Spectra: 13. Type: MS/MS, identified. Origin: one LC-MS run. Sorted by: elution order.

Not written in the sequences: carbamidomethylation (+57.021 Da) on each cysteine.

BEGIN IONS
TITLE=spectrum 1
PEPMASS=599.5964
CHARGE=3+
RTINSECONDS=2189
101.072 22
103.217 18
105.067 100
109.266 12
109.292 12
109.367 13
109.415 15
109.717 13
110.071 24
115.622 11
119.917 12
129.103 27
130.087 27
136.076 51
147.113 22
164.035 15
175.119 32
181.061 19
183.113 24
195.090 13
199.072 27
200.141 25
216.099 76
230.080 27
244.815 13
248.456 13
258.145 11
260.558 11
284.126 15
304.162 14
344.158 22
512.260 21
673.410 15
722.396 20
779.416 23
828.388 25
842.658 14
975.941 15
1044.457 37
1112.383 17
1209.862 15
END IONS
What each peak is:
y(1)+ +K: 147.113
y(8)+: 828.388
y(10)+ +SE: 1044.457
b(2)+ +SQ: 216.099
b(3)+ +Q: 344.158
y(1)-H2O+: 129.103
y(1)-NH3+: 130.087
y(2)-H2O+: 258.145
b(2)-NH3+: 199.072
imm Q: 101.072
imm H: 110.071
imm Y: 136.076
ID: SQQVYM(+15.99)SEAGHESAEK - high

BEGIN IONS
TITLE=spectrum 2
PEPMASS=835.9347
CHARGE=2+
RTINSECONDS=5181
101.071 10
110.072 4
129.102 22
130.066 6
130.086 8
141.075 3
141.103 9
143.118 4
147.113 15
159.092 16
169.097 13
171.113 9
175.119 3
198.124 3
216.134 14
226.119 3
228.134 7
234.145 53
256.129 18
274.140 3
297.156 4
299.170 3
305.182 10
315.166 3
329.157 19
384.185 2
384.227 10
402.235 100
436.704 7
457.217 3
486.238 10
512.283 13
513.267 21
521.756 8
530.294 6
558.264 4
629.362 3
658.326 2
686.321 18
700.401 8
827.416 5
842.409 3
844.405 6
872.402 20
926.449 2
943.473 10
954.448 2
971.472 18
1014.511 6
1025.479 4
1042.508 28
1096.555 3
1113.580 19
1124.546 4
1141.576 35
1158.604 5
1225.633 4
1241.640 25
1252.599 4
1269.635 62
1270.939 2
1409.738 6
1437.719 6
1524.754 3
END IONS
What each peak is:
y(1)+ +K: 147.113
y(2)+ +S: 234.145
y(3)+ +A: 305.182
y(4)+ +P: 402.235
y(5)+ +Q: 530.294
y(6)+ +V: 629.362
y(7)+ +A: 700.401
b(3)+ +RGD: 329.157
b(4)+ +Q: 457.217
b(5)+ +T: 558.264
b(6)+ +Q: 686.321
b(7)+ +W: 872.402
b(7)++: 436.704
b(8)+ +V: 971.472
b(8)++: 486.238
b(9)+ +A: 1042.508
b(9)++: 521.756
b(10)+ +V: 1141.576
b(11)+ +Q: 1269.635
b(13)+ +PA: 1437.719
b(14)+ +S: 1524.754
y(1)-H2O+: 129.102
y(1)-NH3+: 130.086
y(2)-H2O+: 216.134
y(4)-H2O+: 384.227
y(5)-H2O+: 512.283
y(5)-NH3+: 513.267
b(8)-NH3+: 954.448
b(9)-NH3+: 1025.479
b(10)-NH3+: 1124.546
b(11)-NH3+: 1252.599
a(6)+: 658.326
a(7)+: 844.405
a(8)+: 943.473
a(9)+: 1014.511
a(10)+: 1113.580
a(11)+: 1241.640
a(13)+: 1409.738
p-NH3++: 827.416
PA-CO internal: 141.103
VA-CO internal: 143.118
PA internal: 169.097
VA internal: 171.113
QP-CO internal: 198.124
QP internal: 226.119
VQ internal: 228.134
PAS internal: 256.129
QPA internal: 297.156
AVQ internal: 299.170
QPAS internal: 384.185
imm Q: 101.071
imm W: 159.092
ID: RGDQTQWVAVQPASK - very high

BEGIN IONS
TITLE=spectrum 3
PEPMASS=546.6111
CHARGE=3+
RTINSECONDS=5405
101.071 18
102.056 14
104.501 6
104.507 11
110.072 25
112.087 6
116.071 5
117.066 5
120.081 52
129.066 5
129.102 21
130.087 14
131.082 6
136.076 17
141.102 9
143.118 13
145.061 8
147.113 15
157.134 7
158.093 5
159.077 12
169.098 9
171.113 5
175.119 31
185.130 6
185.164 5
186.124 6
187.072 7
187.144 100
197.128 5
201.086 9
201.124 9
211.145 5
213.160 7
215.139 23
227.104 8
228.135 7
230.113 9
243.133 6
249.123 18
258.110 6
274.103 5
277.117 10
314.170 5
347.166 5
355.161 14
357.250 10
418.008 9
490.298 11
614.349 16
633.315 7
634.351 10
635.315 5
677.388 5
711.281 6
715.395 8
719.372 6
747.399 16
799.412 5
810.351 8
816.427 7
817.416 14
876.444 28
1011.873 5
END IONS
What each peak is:
y(1)+ +K: 147.113
y(5)+: 614.349
y(6)+ +T: 715.395
b(4)++: 227.104
b(6)+ +EE: 711.281
b(7)+ +V: 810.351
y(1)-H2O+: 129.102
y(1)-NH3+: 130.087
imm Q: 101.071
imm E: 102.056
imm H: 110.072
ID: M(+15.99)PAHEEVLTPEQIK - high

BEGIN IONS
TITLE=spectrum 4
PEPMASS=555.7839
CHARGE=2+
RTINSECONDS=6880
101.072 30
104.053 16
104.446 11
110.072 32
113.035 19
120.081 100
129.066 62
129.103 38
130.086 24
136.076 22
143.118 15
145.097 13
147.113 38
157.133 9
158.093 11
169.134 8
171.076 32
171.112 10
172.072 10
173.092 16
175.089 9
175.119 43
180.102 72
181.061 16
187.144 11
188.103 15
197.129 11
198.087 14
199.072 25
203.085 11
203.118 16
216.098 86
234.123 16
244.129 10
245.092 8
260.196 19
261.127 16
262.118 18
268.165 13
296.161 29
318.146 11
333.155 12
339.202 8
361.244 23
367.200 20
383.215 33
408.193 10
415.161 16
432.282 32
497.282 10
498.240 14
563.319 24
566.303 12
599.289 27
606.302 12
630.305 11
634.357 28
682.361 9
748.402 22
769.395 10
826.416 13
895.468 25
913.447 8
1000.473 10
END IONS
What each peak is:
y(1)+ +K: 147.113
y(2)+ +L: 260.196
y(3)+ +T: 361.244
y(4)+ +A: 432.282
y(5)+ +M: 563.319
y(6)+ +A: 634.357
y(7)+ +N: 748.402
y(8)+ +F: 895.468
b(2)+ +TN: 216.098
y(1)-H2O+: 129.103
y(1)-NH3+: 130.086
b(2)-H2O+: 198.087
b(2)-NH3+: 199.072
a(2)+: 188.103
FNA internal: 333.155
imm M: 104.053
imm F: 120.081
ID: TNFNAMATLK - very high
Likely also present: LM(+15.99)FMQSSGGLTDAHR/3 at m/z 556.26, with y(1)+ 175.119, b(2)+ 261.127, y(3)+ 383.215, b(3)+ 408.193, y(4)+ 498.240, y(5)+ 599.289, y(7)+ 769.395, y(8)+ 826.416, y(9)+ 913.447, y(10)+ 1000.473

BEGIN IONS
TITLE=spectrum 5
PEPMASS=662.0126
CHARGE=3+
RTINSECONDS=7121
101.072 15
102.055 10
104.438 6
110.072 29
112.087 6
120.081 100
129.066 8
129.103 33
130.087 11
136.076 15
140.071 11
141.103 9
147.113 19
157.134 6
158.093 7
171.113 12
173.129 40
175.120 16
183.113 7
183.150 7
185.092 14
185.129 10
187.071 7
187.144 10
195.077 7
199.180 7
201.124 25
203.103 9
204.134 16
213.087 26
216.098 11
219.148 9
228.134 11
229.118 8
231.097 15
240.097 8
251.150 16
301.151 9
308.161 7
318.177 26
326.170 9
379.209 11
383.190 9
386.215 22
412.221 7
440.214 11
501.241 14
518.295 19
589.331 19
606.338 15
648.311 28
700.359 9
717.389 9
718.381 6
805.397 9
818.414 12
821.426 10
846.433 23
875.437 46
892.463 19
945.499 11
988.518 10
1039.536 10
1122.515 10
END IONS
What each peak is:
y(1)+ +K: 147.113
y(2)+ +G: 204.134
y(3)+ +N: 318.177
y(5)+ +SI: 518.295
y(6)+ +A: 589.331
y(7)+ +Q: 717.389
y(8)+ +E: 846.433
y(9)+ +V: 945.499
b(2)+ +LH: 251.150
b(3)+ +Q: 379.209
b(6)+ +AGV: 606.338
b(8)+ +TN: 821.426
b(9)+ +A: 892.463
b(10)+ +F: 1039.536
y(1)-H2O+: 129.103
y(1)-NH3+: 130.087
y(3)-NH3+: 301.151
y(7)-NH3+: 700.359
b(9)-NH3+: 875.437
AG internal: 129.066
VT-CO internal: 173.129
VT-H2O internal: 183.113
VT internal: 201.124
TN internal: 216.098
IN internal: 228.134
VE internal: 229.118
imm Q: 101.072
imm E: 102.055
imm H: 110.072
imm F: 120.081
ID: LHQAGVTNAFVEQASINGK - very high

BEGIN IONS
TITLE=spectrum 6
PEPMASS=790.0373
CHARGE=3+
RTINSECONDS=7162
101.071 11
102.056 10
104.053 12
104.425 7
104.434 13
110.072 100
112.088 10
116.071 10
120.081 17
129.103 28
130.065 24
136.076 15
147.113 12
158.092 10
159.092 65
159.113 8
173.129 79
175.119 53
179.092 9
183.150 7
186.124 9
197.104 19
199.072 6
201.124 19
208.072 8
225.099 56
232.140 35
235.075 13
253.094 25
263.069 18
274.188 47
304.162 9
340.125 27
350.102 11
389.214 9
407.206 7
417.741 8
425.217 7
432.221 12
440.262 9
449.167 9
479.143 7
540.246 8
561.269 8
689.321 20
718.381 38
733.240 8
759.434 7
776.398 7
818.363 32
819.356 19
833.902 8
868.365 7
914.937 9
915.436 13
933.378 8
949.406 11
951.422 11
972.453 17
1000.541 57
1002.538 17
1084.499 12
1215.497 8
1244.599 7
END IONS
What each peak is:
y(1)+ +R: 175.119
y(2)+ +G: 232.140
y(12)++: 718.381
y(15)++ +YDD: 914.937
y(16)++ +D: 972.453
y(18)++ +SH: 1084.499
b(2)+ +TV: 201.124
b(4)+ +SH: 425.217
b(5)+ +D: 540.246
y(1)-NH3+: 158.092
b(4)-H2O+: 407.206
b(15)-NH3++: 868.365
a(2)+: 173.129
SHD internal: 340.125
imm E: 102.056
imm H: 110.072
imm R-NH3: 112.088
imm Y: 136.076
imm W: 159.092
y(15)++ isotope: 915.436
ID: TVSHDYDDPLAWTHNRVEGR - high
Likely also present: LGETHDGSATM(+15.99)DWMEQEQER/3 at m/z 789.33, with y(2)+ 304.162, y(3)+ 432.221, y(5)+ 689.321, y(6)+ 818.363, y(7)+ 949.406

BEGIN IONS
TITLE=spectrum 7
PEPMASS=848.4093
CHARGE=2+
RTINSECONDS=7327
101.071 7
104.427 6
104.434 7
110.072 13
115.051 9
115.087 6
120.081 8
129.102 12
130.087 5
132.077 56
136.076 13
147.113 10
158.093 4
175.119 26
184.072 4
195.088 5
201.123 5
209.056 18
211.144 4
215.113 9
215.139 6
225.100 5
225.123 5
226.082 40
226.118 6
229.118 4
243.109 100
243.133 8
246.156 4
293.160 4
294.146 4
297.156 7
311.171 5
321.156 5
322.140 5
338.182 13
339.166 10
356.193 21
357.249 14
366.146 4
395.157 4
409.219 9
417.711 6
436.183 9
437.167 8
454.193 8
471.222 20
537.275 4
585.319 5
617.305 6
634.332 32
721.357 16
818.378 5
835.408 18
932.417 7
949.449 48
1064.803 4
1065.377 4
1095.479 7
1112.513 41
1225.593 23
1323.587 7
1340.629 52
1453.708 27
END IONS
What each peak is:
y(1)+ +R: 175.119
y(2)+ +Y: 338.182
y(3)+ +A: 409.219
y(4)+ +Q: 537.275
y(5)+ +P: 634.332
y(6)+ +S: 721.357
y(7)+ +N: 835.408
y(8)+ +N: 949.449
y(9)+ +Y: 1112.513
y(10)+ +L: 1225.593
y(11)+ +D: 1340.629
y(12)+ +I: 1453.708
b(2)+ +NQ: 243.109
b(3)+ +I: 356.193
b(4)+ +D: 471.222
y(1)-NH3+: 158.093
y(2)-NH3+: 321.156
y(5)-NH3+: 617.305
y(7)-NH3+: 818.378
y(8)-NH3+: 932.417
y(9)-NH3+: 1095.479
y(11)-NH3+: 1323.587
b(2)-H2O+: 225.100
b(2)-NH3+: 226.082
b(3)-NH3+: 339.166
b(4)-NH3+: 454.193
a(2)+: 215.113
ID-CO internal: 201.123
PQ internal: 226.118
ID internal: 229.118
PQA internal: 297.156
imm Q: 101.071
imm Y: 136.076
ID: NQIDLYNNSPQAYR - very high

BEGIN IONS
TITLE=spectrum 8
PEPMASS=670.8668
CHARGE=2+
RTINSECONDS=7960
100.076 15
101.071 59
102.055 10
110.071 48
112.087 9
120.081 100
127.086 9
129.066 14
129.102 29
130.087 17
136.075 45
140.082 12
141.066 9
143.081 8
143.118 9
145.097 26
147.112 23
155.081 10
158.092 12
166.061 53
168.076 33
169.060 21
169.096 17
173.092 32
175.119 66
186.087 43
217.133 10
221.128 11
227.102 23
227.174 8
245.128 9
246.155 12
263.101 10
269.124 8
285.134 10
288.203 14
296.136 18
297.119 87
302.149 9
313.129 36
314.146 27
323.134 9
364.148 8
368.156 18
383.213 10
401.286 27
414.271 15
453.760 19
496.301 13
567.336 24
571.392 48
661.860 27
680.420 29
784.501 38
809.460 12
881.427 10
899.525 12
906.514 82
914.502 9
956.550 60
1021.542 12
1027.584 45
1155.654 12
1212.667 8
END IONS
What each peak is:
y(1)+ +R: 175.119
y(9)+: 914.502
y(10)+ +L: 1027.584
y(11)+ +Q: 1155.654
b(2)+ +GQ: 186.087
b(3)+ +Q: 314.146
y(2)-NH3+: 245.128
b(2)-H2O+: 168.076
b(2)-NH3+: 169.060
b(3)-H2O+: 296.136
b(3)-NH3+: 297.119
a(2)+: 158.092
p-H2O++: 661.860
imm Q: 101.071
imm R-NH3: 112.087
ID: GQQLNATVIGPSR - high
Likely also present: ATFDPELALHAR/2 at m/z 670.85, with b(2)+ 173.092, y(2)+ 246.155, y(3)+ 383.213, y(4)+ 496.301, y(5)+ 567.336, y(6)+ 680.420, y(7)+ 809.460, y(8)+ 906.514, y(9)+ 1021.542

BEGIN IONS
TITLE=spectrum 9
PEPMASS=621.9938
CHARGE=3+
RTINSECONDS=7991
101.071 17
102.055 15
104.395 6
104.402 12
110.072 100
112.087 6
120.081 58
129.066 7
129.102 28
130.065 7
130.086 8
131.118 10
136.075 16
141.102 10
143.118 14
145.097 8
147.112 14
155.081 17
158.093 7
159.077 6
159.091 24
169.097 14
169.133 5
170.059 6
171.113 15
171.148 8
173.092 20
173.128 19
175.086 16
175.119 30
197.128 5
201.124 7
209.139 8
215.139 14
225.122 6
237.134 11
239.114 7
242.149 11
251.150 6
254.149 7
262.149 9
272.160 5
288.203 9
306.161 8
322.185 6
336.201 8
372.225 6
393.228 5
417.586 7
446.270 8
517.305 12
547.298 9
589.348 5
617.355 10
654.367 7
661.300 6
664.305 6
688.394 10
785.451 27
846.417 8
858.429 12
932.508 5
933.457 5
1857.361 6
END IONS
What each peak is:
y(1)+ +R: 175.119
y(2)+ +L: 288.203
y(5)+ +ISE: 617.355
y(6)+ +A: 688.394
y(7)+ +P: 785.451
y(7)++: 393.228
y(8)+ +F: 932.508
b(2)+ +VH: 237.134
y(1)-NH3+: 158.093
a(2)+: 209.139
AIS-H2O internal: 254.149
AIS internal: 272.160
imm Q: 101.071
imm E: 102.055
imm H: 110.072
imm R-NH3: 112.087
imm F: 120.081
ID: VHTHLSEQFPAISELR - high
Likely also present: VVHVFTHDSIGLGEDGPTHQSIEHAASLR/5 at m/z 622.71, with b(3)+ 336.201, y(4)+ 446.270, y(5)+ 517.305, y(6)+ 654.367

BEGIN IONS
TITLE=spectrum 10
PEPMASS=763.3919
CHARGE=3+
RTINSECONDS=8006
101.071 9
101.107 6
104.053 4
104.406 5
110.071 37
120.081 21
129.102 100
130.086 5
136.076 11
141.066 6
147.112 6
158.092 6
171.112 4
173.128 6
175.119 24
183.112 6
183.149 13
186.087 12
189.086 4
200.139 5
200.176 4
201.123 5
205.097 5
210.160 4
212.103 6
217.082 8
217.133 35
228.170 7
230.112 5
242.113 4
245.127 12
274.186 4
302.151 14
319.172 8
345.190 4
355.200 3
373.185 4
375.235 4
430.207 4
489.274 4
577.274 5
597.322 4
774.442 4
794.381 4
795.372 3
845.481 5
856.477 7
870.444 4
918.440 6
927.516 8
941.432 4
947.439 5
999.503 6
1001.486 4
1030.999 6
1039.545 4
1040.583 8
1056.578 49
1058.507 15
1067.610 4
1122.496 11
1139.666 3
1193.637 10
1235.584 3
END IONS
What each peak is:
y(1)+ +R: 175.119
y(2)+ +V: 274.186
y(3)+ +T: 375.235
y(7)+: 774.442
y(8)+ +A: 845.481
y(10)+ +PN: 1056.578
y(11)+ +H: 1193.637
y(11)++: 597.322
y(18)++: 1030.999
b(2)+ +KV: 228.170
y(1)-NH3+: 158.092
y(10)-NH3+: 1039.545
b(2)-H2O+: 210.160
a(1)+: 101.107
a(2)+: 200.176
imm M: 104.053
imm H: 110.071
imm Y: 136.076
ID: KVSELYDM(+15.99)IHPNANATLTVR - high

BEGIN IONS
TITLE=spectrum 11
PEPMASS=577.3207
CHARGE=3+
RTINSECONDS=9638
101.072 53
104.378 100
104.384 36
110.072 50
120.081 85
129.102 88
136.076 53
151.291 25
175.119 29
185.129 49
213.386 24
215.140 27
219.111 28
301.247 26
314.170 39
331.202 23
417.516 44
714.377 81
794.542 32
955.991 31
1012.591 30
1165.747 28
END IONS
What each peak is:
y(1)+ +R: 175.119
y(6)+: 714.377
y(9)+ +GKL: 1012.591
b(2)+ +LA: 185.129
b(3)+ +E: 314.170
imm Q: 101.072
imm Y: 136.076
ID: LAELQYGKLPELEAR - high

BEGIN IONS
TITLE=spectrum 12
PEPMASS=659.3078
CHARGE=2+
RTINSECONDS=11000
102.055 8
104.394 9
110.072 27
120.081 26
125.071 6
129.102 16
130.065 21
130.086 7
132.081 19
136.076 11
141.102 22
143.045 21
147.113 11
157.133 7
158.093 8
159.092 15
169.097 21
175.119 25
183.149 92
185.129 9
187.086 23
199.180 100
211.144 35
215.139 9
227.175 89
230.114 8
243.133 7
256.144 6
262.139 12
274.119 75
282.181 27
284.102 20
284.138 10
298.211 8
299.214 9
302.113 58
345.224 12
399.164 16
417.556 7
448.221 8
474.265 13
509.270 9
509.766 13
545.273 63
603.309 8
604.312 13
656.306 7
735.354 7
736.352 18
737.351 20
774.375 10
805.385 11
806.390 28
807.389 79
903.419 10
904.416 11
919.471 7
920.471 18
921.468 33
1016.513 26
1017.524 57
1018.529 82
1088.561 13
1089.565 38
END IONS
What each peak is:
y(1)+ +K: 147.113
y(2)+ +D: 262.139
y(3)+ +W: 448.221
y(4)+ +P: 545.273
y(6)+ +TQ: 774.375
y(7)+ +E: 903.419
y(8)+ +L: 1016.513
b(2)+ +DW: 302.113
y(1)-H2O+: 129.102
y(1)-NH3+: 130.086
y(5)-NH3+: 656.306
b(2)-H2O+: 284.102
a(2)+: 274.119
PWD internal: 399.164
imm E: 102.055
imm W: 159.092
y(7)+ isotope: 904.416
ID: DWLETQPWDK - very high

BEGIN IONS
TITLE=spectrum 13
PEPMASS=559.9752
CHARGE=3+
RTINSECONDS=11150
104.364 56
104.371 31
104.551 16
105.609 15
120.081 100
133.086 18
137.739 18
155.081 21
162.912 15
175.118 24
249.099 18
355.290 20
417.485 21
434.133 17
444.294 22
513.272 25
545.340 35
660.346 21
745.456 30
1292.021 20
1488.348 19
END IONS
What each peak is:
y(1)+ +R: 175.118
y(4)+ +GLV: 444.294
y(5)+ +T: 545.340
y(7)+ +SI: 745.456
b(4)+: 513.272
b(5)+ +F: 660.346
imm F: 120.081
ID: LRNEFCISITGLVR - high

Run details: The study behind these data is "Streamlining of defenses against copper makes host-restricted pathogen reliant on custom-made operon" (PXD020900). Organism(s): Bordetella bronchiseptica. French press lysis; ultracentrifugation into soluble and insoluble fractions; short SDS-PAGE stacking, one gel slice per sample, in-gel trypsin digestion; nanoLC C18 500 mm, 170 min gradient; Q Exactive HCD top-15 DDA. Experimental condition: material: cells; medium: Stainer-Scholte medium. The digestion used trypsin. The instrument was Q Exactive.